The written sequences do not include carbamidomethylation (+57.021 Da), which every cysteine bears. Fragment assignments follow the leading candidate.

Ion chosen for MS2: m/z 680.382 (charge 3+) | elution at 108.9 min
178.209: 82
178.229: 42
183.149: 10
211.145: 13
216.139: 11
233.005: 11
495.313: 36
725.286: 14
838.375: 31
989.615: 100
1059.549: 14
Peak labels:
m/z 989.615: y8
m/z 495.313: y8²⁺
m/z 725.286: b6
m/z 838.375: b7 +L
m/z 183.149: int. PL-CO
m/z 211.145: int. PL
Possible sequences:
1. MLM[Oxidation]MMALLVPLVYTIKR - 20%
2. MLMM[Oxidation]MALLVPLVYTIKR - 15%
3. M[Oxidation]LMMMALLVPLVYTIKR - 15%
4. MLMMM[Oxidation]ALLVPLVYTIKR - 10%
5. another sequence or form - 40%
The doubt is over which residue is modified.
Neutral mass: 2038.124 Da

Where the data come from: The material is from Homo sapiens. Protease: trypsin. Spectra were recorded on Orbitrap Fusion Lumos using HCD fragmentation.